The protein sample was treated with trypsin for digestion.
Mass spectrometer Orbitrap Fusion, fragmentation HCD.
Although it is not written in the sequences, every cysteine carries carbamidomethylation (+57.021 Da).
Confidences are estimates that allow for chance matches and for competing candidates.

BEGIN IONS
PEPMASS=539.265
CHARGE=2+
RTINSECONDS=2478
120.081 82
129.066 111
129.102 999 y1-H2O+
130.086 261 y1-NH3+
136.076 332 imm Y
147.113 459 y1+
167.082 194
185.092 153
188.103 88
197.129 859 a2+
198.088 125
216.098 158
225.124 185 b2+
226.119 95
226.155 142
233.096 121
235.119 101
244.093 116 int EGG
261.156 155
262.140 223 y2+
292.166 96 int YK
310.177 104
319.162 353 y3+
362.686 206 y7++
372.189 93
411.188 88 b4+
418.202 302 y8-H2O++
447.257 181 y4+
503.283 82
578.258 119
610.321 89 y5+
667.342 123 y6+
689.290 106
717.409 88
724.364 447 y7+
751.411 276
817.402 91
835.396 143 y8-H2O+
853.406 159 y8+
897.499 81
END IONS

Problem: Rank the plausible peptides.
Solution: [Gln->pyro-Glu]-QIEGGYKGDK
How sure: very strong

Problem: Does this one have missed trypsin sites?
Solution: 1 (after K7).